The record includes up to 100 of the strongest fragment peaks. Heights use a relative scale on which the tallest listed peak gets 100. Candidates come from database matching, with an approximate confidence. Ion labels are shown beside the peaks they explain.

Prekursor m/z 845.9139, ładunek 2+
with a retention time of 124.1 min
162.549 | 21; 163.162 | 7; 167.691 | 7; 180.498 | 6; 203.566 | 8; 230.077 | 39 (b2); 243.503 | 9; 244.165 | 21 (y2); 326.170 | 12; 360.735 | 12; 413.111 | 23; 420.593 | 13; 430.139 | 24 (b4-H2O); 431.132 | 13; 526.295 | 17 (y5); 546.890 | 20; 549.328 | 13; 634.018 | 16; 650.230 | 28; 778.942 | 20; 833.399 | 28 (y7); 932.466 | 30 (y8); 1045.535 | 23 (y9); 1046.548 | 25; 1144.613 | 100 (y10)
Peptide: DNMSVVLVC[Carbamidomethyl]FPNAPK (99%)
Modifications: carbamidomethylation on C9
Chemical formula: C74H119N19O22S2
Theoretical neutral mass: 1689.8218 Da
Share of listed intensity explained: 53%
Bond coverage: 7 of 14
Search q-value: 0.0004
Neutral mass: 1689.813 Da

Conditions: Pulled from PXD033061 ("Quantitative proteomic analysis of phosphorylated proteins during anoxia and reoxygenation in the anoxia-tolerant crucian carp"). The biological material was derived from Carassius carassius. Conditions of this sample: material: brain; extract: phosphopeptides (TiO2 enrichment). Digested with trypsin. The experiment used Q Exactive as its mass spectrometer.